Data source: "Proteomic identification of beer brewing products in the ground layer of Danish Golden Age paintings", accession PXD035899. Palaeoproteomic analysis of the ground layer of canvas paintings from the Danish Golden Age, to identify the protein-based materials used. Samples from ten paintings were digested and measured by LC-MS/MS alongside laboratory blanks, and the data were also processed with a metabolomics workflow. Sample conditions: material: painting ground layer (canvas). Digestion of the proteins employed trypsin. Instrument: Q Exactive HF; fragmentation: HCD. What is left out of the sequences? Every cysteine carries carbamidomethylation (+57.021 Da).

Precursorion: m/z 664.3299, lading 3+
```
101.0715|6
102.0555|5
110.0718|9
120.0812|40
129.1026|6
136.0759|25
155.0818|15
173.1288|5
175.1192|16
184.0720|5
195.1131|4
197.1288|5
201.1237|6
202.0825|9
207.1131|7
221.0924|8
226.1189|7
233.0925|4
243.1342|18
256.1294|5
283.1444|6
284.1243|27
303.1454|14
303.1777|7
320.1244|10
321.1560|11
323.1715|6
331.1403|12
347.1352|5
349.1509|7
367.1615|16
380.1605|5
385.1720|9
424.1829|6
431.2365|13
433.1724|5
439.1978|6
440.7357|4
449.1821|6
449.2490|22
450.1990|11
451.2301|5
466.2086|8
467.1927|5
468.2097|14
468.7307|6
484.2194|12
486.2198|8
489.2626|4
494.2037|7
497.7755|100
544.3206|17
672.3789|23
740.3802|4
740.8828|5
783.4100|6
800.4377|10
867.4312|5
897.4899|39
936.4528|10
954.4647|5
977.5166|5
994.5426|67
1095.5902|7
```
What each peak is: {"497.7755": "y8++", "994.5426": "y8", "120.0812": "immonium F", "897.4899": "y7", "284.1243": "int PGE", "136.0759": "immonium Y", "672.3789": "y5", "449.2490": "y7++", "544.3206": "y4", "175.1192": "y1", "155.0818": "int PG", "431.2365": "y3", "331.1403": "b4-H2O", "321.1560": "a4", "800.4377": "y6", "385.1720": "int PGET", "202.0825": "b3", "486.2198": "int PGETT", "226.1189": "int PQ", "303.1777": "y2", "1095.5902": "y9", "494.2037": "b5-H2O", "349.1509": "b4", "323.1715": "int PPQ", "783.4100": "y6-NH3", "101.0715": "immonium Q", "102.0555": "immonium E", "977.5166": "y8-NH3", "740.8828": "y13++ isotope", "184.0720": "b3-H2O", "451.2301": "int PPQQ", "195.1131": "int PP", "440.7357": "y7-NH3++", "489.2626": "y8-NH3++", "740.3802": "y13++"}
Top candidate: GGSFYPGETTPPQQLQQR
Assignment confidence: 0.99
Alternative assignments: -
Modifications: none; Chemical formula: C87H131N25O29; Matched intensity: 71%; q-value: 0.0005; Neutral mass: 1989.968 Da